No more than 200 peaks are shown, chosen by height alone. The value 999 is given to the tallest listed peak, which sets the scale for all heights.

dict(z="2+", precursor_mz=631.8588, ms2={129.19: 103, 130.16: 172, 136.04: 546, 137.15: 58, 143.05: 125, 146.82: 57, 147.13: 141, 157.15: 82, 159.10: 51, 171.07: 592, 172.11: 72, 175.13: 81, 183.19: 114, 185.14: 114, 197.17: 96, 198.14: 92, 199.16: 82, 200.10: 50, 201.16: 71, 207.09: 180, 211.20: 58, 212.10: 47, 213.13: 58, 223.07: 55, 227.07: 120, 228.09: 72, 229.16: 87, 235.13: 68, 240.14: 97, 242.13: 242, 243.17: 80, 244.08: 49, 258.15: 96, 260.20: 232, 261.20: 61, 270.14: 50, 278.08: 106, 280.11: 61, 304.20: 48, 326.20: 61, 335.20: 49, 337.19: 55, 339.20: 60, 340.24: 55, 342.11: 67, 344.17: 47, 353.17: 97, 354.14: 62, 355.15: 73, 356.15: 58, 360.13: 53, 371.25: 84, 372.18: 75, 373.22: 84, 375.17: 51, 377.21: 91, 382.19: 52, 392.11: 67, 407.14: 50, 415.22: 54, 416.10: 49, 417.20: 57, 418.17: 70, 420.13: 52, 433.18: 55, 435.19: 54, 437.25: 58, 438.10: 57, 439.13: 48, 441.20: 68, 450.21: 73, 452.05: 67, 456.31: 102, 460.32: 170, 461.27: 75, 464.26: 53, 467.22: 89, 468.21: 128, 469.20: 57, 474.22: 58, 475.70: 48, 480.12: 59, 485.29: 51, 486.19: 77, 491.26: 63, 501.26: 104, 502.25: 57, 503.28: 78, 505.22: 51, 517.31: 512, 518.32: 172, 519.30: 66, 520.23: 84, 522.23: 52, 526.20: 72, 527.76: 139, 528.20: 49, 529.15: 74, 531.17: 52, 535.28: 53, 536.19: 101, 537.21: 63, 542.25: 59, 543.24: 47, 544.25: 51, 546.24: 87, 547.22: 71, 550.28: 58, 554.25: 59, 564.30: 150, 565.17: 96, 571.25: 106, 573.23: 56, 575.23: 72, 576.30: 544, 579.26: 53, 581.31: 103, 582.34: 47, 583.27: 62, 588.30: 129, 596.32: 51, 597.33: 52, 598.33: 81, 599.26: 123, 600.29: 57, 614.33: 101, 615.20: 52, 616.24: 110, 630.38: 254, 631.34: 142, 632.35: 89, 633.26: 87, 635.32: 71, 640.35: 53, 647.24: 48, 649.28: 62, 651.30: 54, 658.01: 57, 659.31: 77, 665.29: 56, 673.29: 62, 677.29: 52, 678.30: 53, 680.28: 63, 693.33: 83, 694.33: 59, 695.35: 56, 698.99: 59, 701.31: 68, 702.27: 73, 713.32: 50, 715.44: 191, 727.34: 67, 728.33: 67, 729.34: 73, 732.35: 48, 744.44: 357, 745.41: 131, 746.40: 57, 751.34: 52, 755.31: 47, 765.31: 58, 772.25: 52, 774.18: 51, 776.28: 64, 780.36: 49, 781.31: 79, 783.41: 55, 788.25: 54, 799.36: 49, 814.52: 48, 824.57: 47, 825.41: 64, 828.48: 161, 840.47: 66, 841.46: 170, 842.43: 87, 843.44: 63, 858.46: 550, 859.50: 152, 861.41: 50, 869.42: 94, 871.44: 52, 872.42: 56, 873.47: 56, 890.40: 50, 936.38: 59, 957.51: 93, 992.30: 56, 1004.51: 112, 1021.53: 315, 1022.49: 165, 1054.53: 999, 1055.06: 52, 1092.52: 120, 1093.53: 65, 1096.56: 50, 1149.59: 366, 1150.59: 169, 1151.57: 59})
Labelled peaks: {"136.04": "imm Y", "143.05": "a2", "147.13": "y1", "171.07": "b2", "242.13": "b3", "260.20": "y2", "373.22": "y3", "377.21": "a4", "460.32": "y4", "491.26": "a5", "501.26": "b5-18", "517.31": "y5", "518.32": "y5 isotope", "616.24": "b6-17", "728.33": "b7-18", "729.34": "b7-17", "744.44": "y7", "745.41": "y7 isotope", "840.47": "y8-18", "841.46": "y8-17", "842.43": "y8-17 isotope", "858.46": "y8", "859.50": "y8 isotope", "872.42": "b9-18", "890.40": "b9", "1004.51": "y9-17", "1021.53": "y9", "1022.49": "y9 isotope", "1092.52": "y10", "1093.53": "y10 isotope", "1149.59": "y11", "1150.59": "y11 isotope"}
Match: LGAYNNLGSLLK 99%
Calculated mass: 1261.7030 Da; Mass error: +0.0 ppm; Matched intensity: 32%; Bonds covered: 10 of 11; Source protein: Glycosyl transferase, family 2 (Tery_3371, Q10Z51); Protein's organism: Trichodesmium erythraeum; Neutral mass: 1261.703 Da

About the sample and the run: Sample source (organism): Trichodesmium erythraeum IMS101. The protease used was trypsin. The mass spectrometer used for acquisition was Orbitrap Fusion. The fragment scans are low resolution (about ±0.5 m/z).